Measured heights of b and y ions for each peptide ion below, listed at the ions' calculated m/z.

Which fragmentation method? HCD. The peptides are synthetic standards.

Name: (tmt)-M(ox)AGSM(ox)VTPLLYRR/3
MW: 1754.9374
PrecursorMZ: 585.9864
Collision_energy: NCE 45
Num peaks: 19
175.119 100 y1
304.187 4 y4++
360.729 3 y5++
377.206 14 b1
409.256 69 y6++
448.243 10 b2
459.780 10 y7++
494.283 11 y3
505.264 15 b3
592.296 33 b4
607.367 12 y4
626.348 4 y10++
690.377 1 y12++
720.452 8 y5
739.332 10 b5
817.504 36 y6
918.552 8 y7
1017.620 3 y8
1308.709 2 y11

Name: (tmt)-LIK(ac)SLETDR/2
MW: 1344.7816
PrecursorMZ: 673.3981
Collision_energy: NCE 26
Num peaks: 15
175.119 91 y1
343.254 100 b1
391.194 32 y3
456.338 27 b2
502.275 5 y8++
520.236 6 y4
626.444 20 b3
633.320 7 y5
713.476 18 b4
720.352 15 y6
826.560 17 b5
890.458 24 y7
955.603 28 b6
1003.542 85 y8
1171.677 52 b8

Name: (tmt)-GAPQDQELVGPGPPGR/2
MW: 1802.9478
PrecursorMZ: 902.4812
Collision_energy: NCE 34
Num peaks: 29
175.119 8 y1
232.140 2 y2
287.192 32 b1
329.193 5 y3
358.229 100 b2
426.246 19 y4
455.282 3 b3
483.267 4 y5
580.320 23 y6
583.340 9 b4
637.342 43 y7
698.367 73 b5
723.870 10 y14++
736.410 15 y8
759.389 2 y15++
826.426 7 b6
849.494 21 y9
955.468 24 b7
978.537 7 y10
1068.552 21 b8
1106.595 56 y11
1167.621 26 b9
1221.622 11 y12
1224.642 17 b10
1349.681 4 y13
1378.716 7 b12
1446.734 49 y14
1517.771 5 y15
1629.843 3 b15

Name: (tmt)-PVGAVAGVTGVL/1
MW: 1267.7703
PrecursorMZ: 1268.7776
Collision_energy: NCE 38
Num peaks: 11
327.223 4 b1
426.291 31 b2
483.313 45 b3
554.350 100 b4
653.418 61 b5
724.456 37 b6
781.477 54 b7
880.545 18 b8
981.593 7 b9
1038.615 8 b10
1137.683 3 b11

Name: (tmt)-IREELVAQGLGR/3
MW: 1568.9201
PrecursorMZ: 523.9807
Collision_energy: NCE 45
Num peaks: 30
173.116 1 y3++
175.119 65 y1
232.140 20 y2
250.181 27 b2++
314.703 17 b3++
343.254 21 b1
345.224 10 y3
379.224 100 b4++
402.246 48 y4
435.766 37 b5++
485.300 45 b6++
499.355 4 b2
520.819 33 b7++
530.305 27 y5
584.848 21 b8++
601.342 83 y6
613.359 16 b9++
614.344 5 y11++
628.398 4 b3
698.411 10 b11++
700.410 36 y7
757.441 25 b4
813.494 21 y8
870.525 18 b5
942.537 12 y9
969.593 10 b6
1040.630 12 b7
1071.579 14 y10
1168.689 2 b8
1225.710 4 b9

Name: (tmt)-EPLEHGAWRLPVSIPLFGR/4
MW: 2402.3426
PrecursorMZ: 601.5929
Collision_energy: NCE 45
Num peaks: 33
175.119 33 y1
232.140 9 y2
295.176 3 y5++
359.213 100 b1
379.209 30 y3
395.235 3 y7++
418.229 13 b5++
435.902 13 b9+++
446.740 11 b6++
456.266 39 b2
482.258 13 b7++
492.293 28 y4
493.295 10 y9++
569.350 41 b3
575.298 2 b8++
589.346 77 y5
653.349 15 b9++
698.392 57 b4
702.430 3 y6
709.891 4 b10++
720.927 3 y12++
758.417 2 b11++
784.957 18 y14++
789.462 11 y7
807.951 4 b12++
835.451 4 b5
851.467 3 b13++
853.486 6 y15++
888.530 2 y8
892.473 3 b6
963.510 6 b7
985.583 24 y9
1098.667 6 y10

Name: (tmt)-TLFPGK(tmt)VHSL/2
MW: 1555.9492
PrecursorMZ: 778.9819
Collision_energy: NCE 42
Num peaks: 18
110.071 28 imm(H)
132.102 2 y1
219.134 6 y2
331.218 100 b1
356.193 20 y3
444.302 100 b2
483.800 5 y7++
551.855 34 b6++
591.370 78 b3
601.389 10 b7++
669.919 9 b8++
713.435 6 b9++
745.445 7 b5
812.519 5 y5
869.541 6 y6
966.593 47 y7
1102.703 5 b6
1113.662 7 y8